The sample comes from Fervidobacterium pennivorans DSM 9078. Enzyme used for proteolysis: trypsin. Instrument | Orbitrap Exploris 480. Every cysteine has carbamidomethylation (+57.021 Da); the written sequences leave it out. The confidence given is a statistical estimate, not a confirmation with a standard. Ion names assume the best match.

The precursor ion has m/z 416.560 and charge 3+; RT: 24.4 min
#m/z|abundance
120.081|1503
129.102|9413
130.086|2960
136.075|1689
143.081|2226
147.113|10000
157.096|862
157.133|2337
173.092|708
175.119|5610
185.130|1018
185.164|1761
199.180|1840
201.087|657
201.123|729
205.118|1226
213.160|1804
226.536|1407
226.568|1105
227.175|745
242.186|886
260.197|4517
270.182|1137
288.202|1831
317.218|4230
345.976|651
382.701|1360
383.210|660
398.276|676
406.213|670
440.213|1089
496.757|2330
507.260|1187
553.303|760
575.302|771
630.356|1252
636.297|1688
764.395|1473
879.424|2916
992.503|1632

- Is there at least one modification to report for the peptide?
  No, nothing to report.

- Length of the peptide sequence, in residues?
  Its length is 11 residues.

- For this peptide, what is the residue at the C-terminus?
  Lysine [K].

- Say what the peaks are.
  147.113 [y1]; 406.213 [y3]; 507.260 [y4]; 636.297 [y5]; 764.395 [y6]; 382.701 [y6^2]; 879.424 [y7]; 440.213 [y7^2]; 992.503 [y8]; 496.757 [y8^2]; 553.303 [y9^2]; 143.081 [b2]; 129.102 [y1-H2O]; 130.086 [y1-NH3]

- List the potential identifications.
  AAILDKETCVK
Reliability: firm

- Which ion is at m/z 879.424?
  m/z 879.424, ion y7, the last 7 residues (DKETCVK), charge 1+.